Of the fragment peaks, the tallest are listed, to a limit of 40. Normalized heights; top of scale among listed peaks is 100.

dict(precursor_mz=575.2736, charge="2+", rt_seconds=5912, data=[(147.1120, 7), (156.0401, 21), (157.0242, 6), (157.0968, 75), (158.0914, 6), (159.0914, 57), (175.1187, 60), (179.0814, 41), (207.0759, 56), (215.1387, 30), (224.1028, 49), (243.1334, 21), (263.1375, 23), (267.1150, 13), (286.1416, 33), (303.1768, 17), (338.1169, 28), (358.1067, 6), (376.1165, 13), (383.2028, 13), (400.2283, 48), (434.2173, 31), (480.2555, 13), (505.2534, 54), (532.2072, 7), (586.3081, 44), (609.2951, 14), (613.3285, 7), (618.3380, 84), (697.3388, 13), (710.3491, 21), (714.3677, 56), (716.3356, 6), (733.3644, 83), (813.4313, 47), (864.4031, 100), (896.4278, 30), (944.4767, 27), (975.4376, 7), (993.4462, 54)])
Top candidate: (+43.01)-LEMDLAMQR
Reliability: probable
Not ruled out: none
Modified residues: carbamylation on the N-terminus | Molecular formula: C46H80N14O16S2 | Precursor error: +0.7 ppm | Share of listed intensity explained: 47% | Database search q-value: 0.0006 | Neutral mass: 1148.533 Da
Fragment assignments: 864.4031 = y7 | 618.3380 = y5 | 733.3644 = y6 | 157.0968 = b1 | 175.1187 = y1 | 993.4462 = y8 | 505.2534 = y4 | 286.1416 = b2 | 434.2173 = y3 | 303.1768 = y2 | 376.1165 = EMD internal | 532.2072 = b4 | 358.1067 = EMD-H2O internal | 158.0914 = y1-NH3

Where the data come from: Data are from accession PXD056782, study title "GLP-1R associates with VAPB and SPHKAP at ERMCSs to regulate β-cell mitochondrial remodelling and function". Sample: Rattus norvegicus. Proteins were proteolysed with trypsin. Acquired on Q Exactive with HCD.